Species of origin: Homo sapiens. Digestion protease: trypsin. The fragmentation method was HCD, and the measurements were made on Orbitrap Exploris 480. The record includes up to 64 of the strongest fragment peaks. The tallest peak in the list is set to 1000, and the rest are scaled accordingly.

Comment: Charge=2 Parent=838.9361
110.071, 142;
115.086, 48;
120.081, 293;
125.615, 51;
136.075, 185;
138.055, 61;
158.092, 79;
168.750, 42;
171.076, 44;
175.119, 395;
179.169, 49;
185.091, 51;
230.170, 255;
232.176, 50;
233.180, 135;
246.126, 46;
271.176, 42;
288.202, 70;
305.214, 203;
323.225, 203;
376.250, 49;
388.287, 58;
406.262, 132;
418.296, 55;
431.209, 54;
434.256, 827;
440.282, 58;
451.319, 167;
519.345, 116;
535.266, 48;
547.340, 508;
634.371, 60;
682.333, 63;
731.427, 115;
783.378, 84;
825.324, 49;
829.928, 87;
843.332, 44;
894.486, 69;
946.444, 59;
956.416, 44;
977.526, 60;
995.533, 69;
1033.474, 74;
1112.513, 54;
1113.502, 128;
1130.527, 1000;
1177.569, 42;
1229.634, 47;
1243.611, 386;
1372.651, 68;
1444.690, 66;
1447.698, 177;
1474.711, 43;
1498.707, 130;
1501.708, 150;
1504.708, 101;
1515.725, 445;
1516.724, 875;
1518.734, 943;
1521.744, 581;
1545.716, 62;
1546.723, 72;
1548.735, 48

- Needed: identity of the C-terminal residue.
  Arginine, R.

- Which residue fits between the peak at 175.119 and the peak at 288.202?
  The gap is 113.083, which matches leucine or isoleucine (L/I), residue mass 113.084.

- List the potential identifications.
  - [TMTpro]-EIPSYTFSC[Carbamidomethyl]IR [0.99]

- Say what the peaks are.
  y1	175.119
y2	288.202
y4	535.266
y5	682.333
y6	783.378
y7	946.444
y8	1033.474
y9	1130.527
y10	1243.611
b1	434.256
b2	547.340
b4	731.427
b5	894.486
b6	995.533
b8	1229.634
y1-NH3	158.092
y2-NH3	271.176
y3-NH3	431.209
y9-H2O	1112.513
y9-NH3	1113.502
b6-H2O	977.526
a1	406.262
a2	519.345
parent-H2O^2+	829.928
int(PS)	185.091
imm(F)	120.081
imm(Y)	136.075
cleaved tag	305.214